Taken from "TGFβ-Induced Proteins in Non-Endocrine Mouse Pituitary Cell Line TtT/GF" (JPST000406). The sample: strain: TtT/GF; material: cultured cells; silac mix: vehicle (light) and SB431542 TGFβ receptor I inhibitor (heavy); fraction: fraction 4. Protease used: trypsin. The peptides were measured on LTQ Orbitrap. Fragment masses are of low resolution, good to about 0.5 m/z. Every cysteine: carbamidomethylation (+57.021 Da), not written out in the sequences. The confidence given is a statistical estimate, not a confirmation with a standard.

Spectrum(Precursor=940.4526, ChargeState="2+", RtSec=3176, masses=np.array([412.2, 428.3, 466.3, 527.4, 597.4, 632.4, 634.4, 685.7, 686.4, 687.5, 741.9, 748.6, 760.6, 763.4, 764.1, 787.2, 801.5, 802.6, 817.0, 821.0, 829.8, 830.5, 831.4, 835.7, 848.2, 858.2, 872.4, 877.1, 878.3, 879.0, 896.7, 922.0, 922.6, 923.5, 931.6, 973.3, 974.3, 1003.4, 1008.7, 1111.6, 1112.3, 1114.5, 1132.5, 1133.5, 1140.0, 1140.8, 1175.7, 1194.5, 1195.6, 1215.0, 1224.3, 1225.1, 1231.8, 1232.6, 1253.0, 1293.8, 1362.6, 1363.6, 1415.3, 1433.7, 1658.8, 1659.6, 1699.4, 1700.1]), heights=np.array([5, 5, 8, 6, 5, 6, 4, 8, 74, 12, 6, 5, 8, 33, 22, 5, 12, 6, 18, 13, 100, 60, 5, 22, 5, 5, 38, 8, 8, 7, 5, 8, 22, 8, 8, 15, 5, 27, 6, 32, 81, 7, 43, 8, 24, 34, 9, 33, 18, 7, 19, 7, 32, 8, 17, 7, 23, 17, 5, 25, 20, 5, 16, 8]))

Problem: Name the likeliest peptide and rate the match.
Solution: SK[+6.0201]PGAAMVEMADGYAVDR[+6.0201], 99%

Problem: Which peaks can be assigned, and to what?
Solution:
y16^2+ 829.8
y6 686.4
y10 1132.5
y8 872.4
b12 1194.5
y11 1231.8
y9 1003.4
y13 1433.7
y12 1362.6
y16 1658.8
b12 isotope 1195.6
y12 isotope 1363.6
y16-18^2+ 821.0
y6 isotope 687.5
y7 801.5
precursor-18^2+ 931.6
y10 isotope 1133.5
y4 466.3
y11 isotope 1232.6
y10-18 1114.5
b7-17 632.4
y7 isotope 802.6
b8 748.6

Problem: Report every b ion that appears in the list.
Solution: b8 and b12.

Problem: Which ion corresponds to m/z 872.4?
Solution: That's y8 at m/z 872.4, in other words the last 8 residues (ADGYAVDR), charge 1+.

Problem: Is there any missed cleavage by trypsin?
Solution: The peptide contains none.

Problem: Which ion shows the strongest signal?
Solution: That's y16^2+ at m/z 829.8, in other words the last 16 residues (PGAAMVEMADGYAVDR), charge 2+.